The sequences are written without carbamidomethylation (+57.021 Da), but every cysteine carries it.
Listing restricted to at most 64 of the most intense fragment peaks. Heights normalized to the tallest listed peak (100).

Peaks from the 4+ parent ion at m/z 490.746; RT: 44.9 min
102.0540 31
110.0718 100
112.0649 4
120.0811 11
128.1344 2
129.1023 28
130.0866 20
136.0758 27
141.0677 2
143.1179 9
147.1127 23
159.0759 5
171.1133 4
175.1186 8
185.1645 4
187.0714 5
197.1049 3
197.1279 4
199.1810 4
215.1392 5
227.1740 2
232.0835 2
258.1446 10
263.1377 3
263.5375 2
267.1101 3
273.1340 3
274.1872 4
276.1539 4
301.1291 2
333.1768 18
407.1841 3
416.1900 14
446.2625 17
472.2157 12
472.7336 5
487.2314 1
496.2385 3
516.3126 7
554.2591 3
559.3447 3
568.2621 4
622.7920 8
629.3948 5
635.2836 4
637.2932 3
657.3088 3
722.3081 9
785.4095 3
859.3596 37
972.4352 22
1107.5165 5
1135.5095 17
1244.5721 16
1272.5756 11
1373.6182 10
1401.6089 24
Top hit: GREEYSHLYHEILGEK
Estimated probability: 0.99
Calculated mass: 1958.9486 Da; Bonds covered: 12 of 15; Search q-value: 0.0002; Order taken from the database: G1-E4
Ion assignments: 102.0540: immonium E, 110.0718: immonium H, 129.1023: y1-H2O, 130.0866: y1-NH3, 136.0758: immonium Y, 143.1179: int(LG-CO), 147.1127: y1, 159.0759: int(GE-CO), 171.1133: int(LG), 187.0714: int(GE), 197.1049: b2-NH3, 199.1810: int(IL-CO), 227.1740: int(IL), 258.1446: y2-H2O, 267.1101: int(HE), 273.1340: int(YH-CO), 276.1539: y2, 301.1291: int(YH), 333.1768: y3, 446.2625: y4, 472.2157: b4, 559.3447: y5, 568.2621: b9++, 635.2836: b5, 722.3081: b6, 859.3596: b7, 972.4352: b8, 1107.5165: a9, 1135.5095: b9, 1244.5721: a10, 1272.5756: b10, 1373.6182: a11, 1401.6089: b11

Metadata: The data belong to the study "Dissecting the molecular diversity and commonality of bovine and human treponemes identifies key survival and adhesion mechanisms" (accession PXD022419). Sample details: organism: Treponema pedis; material: cell pellet. Enzyme: trypsin. Data were collected on Q Exactive.